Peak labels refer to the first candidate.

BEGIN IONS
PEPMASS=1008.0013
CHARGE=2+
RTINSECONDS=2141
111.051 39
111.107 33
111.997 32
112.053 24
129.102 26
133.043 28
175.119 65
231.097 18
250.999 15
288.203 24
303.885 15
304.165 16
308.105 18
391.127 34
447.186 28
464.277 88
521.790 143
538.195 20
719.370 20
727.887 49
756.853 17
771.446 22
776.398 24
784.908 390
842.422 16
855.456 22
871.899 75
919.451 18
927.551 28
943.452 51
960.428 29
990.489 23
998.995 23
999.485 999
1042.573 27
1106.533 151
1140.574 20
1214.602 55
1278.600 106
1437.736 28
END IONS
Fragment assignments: 175.119 y1 +R | 288.203 y2 +I | 771.446 y8 | 927.551 y9 +R | 464.277 y9^2 | 1042.573 y10 +D | 521.790 y10^2 | 727.887 y14^2 | 784.908 y15^2 +N | 842.422 y16^2 +D | 447.186 b3 +W[Dioxidation]ID | 1140.574 y11-NH3 | 1437.736 y14-NH3 | 719.370 y14-NH3^2 | 776.398 y15-NH3^2 | 304.165 a2 | 998.995 precursor-H2O^2 | 999.485 precursor-NH3^2
Call: W[Dioxidation]IDNPTVDDRGVGQAAIR
Reliability: 40%
Neutral mass: 2013.988 Da

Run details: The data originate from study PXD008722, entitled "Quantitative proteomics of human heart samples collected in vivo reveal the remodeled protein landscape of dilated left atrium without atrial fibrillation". The sample analysed here came from Homo sapiens. Deep label-free proteomics of cardiac biopsies taken during mitral valve surgery from patients with mitral valve regurgitation and dilated left atrium but no atrial fibrillation, comparing right atrium, left atrium and left ventricle. These runs cover only right atrial biopsies from three individuals, each pre-fractionated into 12 high-pH fractions. Sample details: material: right atrium biopsy; clinical group: mitral valve regurgitation; fraction: 12. Digest: trypsin. Data were collected with HCD fragmentation on Q Exactive.